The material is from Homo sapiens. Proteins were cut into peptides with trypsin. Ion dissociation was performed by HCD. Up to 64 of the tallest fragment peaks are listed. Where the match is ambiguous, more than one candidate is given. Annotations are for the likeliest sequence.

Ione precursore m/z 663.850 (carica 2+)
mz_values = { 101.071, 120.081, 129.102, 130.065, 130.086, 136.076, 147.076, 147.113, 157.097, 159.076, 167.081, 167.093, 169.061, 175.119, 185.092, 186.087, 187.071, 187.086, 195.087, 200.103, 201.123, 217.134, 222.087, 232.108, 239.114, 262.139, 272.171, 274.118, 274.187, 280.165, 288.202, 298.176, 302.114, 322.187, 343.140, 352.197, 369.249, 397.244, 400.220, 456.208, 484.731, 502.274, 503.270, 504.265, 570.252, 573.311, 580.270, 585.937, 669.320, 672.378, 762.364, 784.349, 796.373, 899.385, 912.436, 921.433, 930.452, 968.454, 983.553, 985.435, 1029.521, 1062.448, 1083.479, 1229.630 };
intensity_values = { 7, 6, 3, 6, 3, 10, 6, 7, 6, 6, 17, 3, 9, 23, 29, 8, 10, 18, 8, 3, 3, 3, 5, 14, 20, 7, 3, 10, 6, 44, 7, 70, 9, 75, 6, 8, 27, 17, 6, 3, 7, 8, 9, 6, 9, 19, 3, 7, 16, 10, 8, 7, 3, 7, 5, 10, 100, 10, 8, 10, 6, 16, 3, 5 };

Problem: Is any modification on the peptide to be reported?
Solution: Yes: deamidation on N12.

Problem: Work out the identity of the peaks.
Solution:
- y(1), 147.113
- y(2), 262.139
- y(7), 762.364
- y(9), 930.452
- y(10), 1029.521
- y(12), 1229.630
- b(2), 185.092
- b(3), 298.176
- b(4), 397.244
- y(1)-H2O, 129.102
- y(1)-NH3, 130.086
- y(9)-H2O, 912.436
- b(2)-H2O, 167.081
- b(3)-H2O, 280.165
- a(2), 157.097
- a(4), 369.249
- internal PASAE, 456.208
- internal PASAEN, 570.252

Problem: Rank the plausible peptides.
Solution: PSLVPASAENVN[+0.9840]K (95%)

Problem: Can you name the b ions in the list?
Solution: b2, b3 and b4.